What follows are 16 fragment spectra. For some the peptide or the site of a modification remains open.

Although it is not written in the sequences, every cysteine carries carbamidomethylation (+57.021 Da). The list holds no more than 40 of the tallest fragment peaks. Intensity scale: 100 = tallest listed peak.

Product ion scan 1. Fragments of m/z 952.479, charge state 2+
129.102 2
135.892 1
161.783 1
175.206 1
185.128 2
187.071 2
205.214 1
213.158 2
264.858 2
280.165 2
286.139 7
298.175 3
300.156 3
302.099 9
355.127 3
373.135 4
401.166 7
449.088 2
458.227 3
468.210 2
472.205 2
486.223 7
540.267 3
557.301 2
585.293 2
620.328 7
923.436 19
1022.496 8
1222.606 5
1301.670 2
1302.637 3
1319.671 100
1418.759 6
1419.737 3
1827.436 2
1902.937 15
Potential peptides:
1. LADGEVPSLVSSETGESVK [90%]
Elemental formula: C80H134N20O33; Explained intensity: 84%; Protein match: Optineurin isoform X3 (LOC113505350, A0A7E5WU49)
Ions assigned:
y1-H2O	129.102
b2	185.128
int. AD	187.071
int. LV	213.158
int. PSL-H2O	280.165
int. GEV	286.139
int. PSL	298.175
b3	300.156
int. DGE	302.099
int. ADGE	373.135
int. DGEV	401.166
a5	458.227
b5-H2O	468.210
b5	486.223
b6	585.293
y6	620.328
y9	923.436
y10	1022.496
y12	1222.606
y13-H2O	1301.670
y13-NH3	1302.637
y13	1319.671
y14	1418.759

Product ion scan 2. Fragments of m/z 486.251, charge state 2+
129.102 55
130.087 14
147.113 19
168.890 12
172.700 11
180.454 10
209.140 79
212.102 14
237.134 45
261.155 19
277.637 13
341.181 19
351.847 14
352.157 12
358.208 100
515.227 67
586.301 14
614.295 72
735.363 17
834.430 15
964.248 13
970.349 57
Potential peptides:
1. HVDYVPNK [99%]
Elemental formula: C44H66N12O13; Explained intensity: 81%
Ions assigned:
y1-H2O	129.102
y1-NH3	130.087
y1	147.113
a2	209.140
int. PN	212.102
b2	237.134
y2	261.155
y3-NH3	341.181
b3	352.157
y3	358.208
b4	515.227
a5	586.301
b5	614.295
y6	735.363
y7	834.430

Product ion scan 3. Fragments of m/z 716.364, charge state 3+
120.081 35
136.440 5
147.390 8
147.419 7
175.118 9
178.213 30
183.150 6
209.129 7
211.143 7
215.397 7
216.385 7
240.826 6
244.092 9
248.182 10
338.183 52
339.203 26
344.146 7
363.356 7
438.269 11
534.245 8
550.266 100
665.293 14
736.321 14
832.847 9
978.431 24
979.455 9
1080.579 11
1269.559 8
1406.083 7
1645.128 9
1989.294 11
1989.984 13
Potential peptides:
1. ETPLQVILFQGNAADPDYR [90%]
Elemental formula: C96H147N25O31; Explained intensity: 60%; Protein match: Small RNA 2'-O-methyltransferase (LOC113494504, A0A7E5VK56)
Ions assigned:
imm. F	120.081
y1	175.118
int. PL-CO	183.150
int. PL	211.143
y2	338.183
int. PLQ	339.203
int. PLQV	438.269
y4	550.266
y5	665.293
y6	736.321
y9	978.431

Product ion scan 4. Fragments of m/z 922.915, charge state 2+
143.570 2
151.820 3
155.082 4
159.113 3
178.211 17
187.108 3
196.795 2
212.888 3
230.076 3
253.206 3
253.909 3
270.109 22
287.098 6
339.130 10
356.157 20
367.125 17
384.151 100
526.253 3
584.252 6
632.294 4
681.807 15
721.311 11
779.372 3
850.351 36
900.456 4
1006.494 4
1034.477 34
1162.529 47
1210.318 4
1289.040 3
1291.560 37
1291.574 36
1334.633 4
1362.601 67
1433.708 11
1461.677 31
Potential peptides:
1. NDGPSHADPGPAGGPSAGAGR [60%]
2. other [40%]
Ions assigned:
b2	230.076
int. DGP	270.109
b3	287.098
a4	356.157
b4-NH3	367.125
b4	384.151
y17	1461.677

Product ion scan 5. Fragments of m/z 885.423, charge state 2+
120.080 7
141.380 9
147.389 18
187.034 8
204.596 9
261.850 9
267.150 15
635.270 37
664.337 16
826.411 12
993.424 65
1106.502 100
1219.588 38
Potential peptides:
1. FFQQIISGVDYCHR [90%]
Elemental formula: C80H116N22O22S; Explained intensity: 81%
Ions assigned:
imm. F	120.080
a2	267.150
y4	635.270
b5	664.337
y8	993.424
y9	1106.502
y10	1219.588

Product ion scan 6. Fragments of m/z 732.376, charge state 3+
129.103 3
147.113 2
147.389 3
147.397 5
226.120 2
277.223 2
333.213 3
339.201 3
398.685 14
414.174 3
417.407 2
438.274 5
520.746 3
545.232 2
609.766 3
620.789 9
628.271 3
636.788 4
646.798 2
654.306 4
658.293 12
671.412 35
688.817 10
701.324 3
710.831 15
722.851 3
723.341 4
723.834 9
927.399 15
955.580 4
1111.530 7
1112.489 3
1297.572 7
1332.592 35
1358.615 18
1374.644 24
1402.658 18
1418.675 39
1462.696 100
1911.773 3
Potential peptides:
1. KSDGAHEAMLAEGQVPQIVSK [90%]
Elemental formula: C93H155N27O32S; Explained intensity: 24%; Protein match: Facilitated trehalose transporter Tret1-like (LOC113498440, A0A7E5W0V0)
Ions assigned:
y1-H2O	129.103
y1	147.113
y3	333.213
int. PQI	339.201
b8++	398.685
int. VPQI	438.274
b10++	520.746
b12++	620.789
y6	671.412
b9	927.399
b11	1111.530
b13	1297.572

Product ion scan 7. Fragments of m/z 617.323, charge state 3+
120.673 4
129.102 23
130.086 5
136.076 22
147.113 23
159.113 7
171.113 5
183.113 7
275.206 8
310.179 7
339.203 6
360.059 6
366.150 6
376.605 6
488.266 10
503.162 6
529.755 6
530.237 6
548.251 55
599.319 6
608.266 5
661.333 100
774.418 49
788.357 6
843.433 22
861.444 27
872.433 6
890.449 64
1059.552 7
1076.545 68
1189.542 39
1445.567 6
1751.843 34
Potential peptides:
1. RFDEILSVDEEEIKK [99%]
Elemental formula: C81H132N20O29; Explained intensity: 71%; Protein match: Patj homolog (LOC113504802, A0A7E5WQZ3)
Ions assigned:
y1-H2O	129.102
y1-NH3	130.086
y1	147.113
y2	275.206
int. DEEE	503.162
b9-NH3++	529.755
b4-H2O	530.237
b4	548.251
b5	661.333
b6	774.418
b7-H2O	843.433
b7	861.444
y7-H2O	872.433
y7	890.449
y9	1076.545

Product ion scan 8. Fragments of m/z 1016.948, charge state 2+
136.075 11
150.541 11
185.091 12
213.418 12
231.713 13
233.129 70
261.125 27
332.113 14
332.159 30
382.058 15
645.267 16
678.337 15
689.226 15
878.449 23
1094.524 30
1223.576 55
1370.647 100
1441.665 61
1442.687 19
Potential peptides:
1. ESDPYAFETDSIETATEK [90%]
Elemental formula: C87H129N19O37; Explained intensity: 77%; Protein match: Uncharacterized protein LOC113502899 isoform X1 (LOC113502899, A0A7E5WI57)
Ions assigned:
imm. Y	136.075
int. PY-CO	233.129
int. PY	261.125
b3	332.113
b6-H2O	645.267
y6	678.337
y8	878.449
y10	1094.524
y11	1223.576
y12	1370.647
y13	1441.665

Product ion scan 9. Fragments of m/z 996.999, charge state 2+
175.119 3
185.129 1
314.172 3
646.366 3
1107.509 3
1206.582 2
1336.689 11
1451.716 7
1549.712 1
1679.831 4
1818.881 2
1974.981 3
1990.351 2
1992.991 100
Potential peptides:
1. LAEIDDIVSEFDRVSER [45%]
2. IAEIDDIVSEFDRVSER [45%]
Leucine and isoleucine cannot be told apart here.
Ions assigned under the best match:
y1	175.119
b2	185.129
b3	314.172
y5	646.366
y9-NH3	1107.509
y10-NH3	1206.582
y11	1336.689
y12	1451.716
y13-NH3	1549.712
y14	1679.831
b16	1818.881
prec	1992.991

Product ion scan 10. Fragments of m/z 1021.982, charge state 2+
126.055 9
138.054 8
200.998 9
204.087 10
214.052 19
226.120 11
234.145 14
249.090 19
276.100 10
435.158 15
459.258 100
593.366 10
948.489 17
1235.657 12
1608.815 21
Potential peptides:
1. TM[+15.9949]ADPFESSLSSTTLPQSK [90%]
Elemental formula: C86H139N21O34S; Explained intensity: 74%; Protein match: Uncharacterized protein LOC113496067 (LOC113496067, A0A7E5VRR3)
Ions assigned:
int. PQ	226.120
y2	234.145
b2	249.090
b4	435.158
y4	459.258
y9	948.489
y12	1235.657
y15	1608.815

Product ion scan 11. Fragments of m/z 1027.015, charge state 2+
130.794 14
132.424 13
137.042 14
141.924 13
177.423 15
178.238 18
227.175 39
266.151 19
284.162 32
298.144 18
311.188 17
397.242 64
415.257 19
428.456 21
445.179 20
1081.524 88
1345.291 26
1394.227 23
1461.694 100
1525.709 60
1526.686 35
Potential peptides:
1. LISTLPEAM[+15.9949]PDLMTEFTK [60%]
2. other [40%]
Ions assigned:
b2	227.175
b4-H2O	397.242
b4	415.257
int. PEAM[+15.9949]	445.179
y9	1081.524
y13-CH4SO	1461.694
y13	1525.709

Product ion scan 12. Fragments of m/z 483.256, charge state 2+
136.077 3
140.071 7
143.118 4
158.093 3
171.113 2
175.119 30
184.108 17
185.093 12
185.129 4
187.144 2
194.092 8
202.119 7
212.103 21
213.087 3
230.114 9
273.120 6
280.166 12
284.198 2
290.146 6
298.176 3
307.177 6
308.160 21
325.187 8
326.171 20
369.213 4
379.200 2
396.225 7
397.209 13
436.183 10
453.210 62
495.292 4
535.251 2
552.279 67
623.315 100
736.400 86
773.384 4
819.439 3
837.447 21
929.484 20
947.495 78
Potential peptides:
1. QTLAVYDR [99%]
Elemental formula: C42H68N12O14; Explained intensity: 73%; Protein match: Large ribosomal subunit protein mL45 (LOC113502049, A0A7E5WFN2)
Ions assigned:
imm. Y	136.077
int. AV-CO	143.118
y1-NH3	158.093
int. AV	171.113
y1	175.119
int. LA	185.129
a2	202.119
b2-H2O	212.103
b2-NH3	213.087
b2	230.114
y2-NH3	273.120
int. LAV	284.198
y2	290.146
b3-H2O	325.187
b3-NH3	326.171
b4-H2O	396.225
b4-NH3	397.209
y3-NH3	436.183
y3	453.210
b5-H2O	495.292
y4-NH3	535.251
y4	552.279
y5	623.315
y6	736.400
b7-H2O	773.384
y7-H2O	819.439
y7	837.447

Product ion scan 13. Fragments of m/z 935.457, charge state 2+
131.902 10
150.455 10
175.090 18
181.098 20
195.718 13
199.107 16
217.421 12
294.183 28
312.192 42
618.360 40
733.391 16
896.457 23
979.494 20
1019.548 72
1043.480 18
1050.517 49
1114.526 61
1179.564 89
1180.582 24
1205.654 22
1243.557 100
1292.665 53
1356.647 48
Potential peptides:
1. AMPTLIEAM[+15.9949]YDSSVAVR [90%]
Elemental formula: C80H132N20O27S2; Explained intensity: 67%
Ions assigned:
a2	175.090
int. PT-H2O	181.098
int. PT	199.107
int. PTL-H2O	294.183
int. PTL	312.192
y6	618.360
y7	733.391
y8	896.457
y9-CH4SO	979.494
y9	1043.480
y10	1114.526
y11-CH4SO	1179.564
y11	1243.557
y12	1356.647

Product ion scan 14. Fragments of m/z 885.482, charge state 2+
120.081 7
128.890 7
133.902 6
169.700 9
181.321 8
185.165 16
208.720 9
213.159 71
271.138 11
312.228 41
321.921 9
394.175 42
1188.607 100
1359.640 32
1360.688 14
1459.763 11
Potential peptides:
1. VLVVGNPANTNALICSK [90%]
Elemental formula: C76H132N22O24S; Explained intensity: 71%
Ions assigned:
a2	185.165
b2	213.159
int. VGN	271.138
b3	312.228
y3	394.175
y11	1188.607

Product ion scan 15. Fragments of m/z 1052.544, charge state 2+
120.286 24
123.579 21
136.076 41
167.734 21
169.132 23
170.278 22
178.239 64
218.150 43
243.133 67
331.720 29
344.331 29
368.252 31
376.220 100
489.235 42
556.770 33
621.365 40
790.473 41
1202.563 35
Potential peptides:
1. ELYTVEEAEHLTSLISAAK [60%]
2. other [40%]
Ions assigned:
imm. Y	136.076
y2	218.150
b2	243.133
y4	376.220
b4-H2O	489.235
y8	790.473

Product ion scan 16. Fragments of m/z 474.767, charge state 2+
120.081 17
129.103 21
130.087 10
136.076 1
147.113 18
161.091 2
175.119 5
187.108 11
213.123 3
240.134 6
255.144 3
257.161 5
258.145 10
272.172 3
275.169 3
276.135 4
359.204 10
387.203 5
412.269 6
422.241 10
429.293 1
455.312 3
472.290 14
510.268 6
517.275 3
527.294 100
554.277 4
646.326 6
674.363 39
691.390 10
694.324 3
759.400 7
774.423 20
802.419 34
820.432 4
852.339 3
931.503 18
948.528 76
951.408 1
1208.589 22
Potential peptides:
1. RLAADFQK [99%]
Elemental formula: C42H69N13O12; Explained intensity: 72%
Ions assigned:
imm. F	120.081
y1-H2O	129.103
y1-NH3	130.087
y1	147.113
b5-H2O++	255.144
y2-H2O	257.161
y2-NH3	258.145
y2	275.169
int. FQ	276.135
b4	412.269
y3	422.241
b5-NH3	510.268
b5	527.294
b6	674.363
y7-H2O	774.423
b7	802.419
prec	948.528

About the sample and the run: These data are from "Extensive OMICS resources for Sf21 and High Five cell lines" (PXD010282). Organisms in this study: Spodoptera frugiperda and Trichoplusia ni. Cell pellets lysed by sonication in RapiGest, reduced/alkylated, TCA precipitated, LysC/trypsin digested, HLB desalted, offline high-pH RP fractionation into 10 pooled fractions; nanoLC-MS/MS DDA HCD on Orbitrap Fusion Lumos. Digest: trypsin. Fragment m/z values are singly charged equivalents where a charge could be assigned, and as recorded otherwise.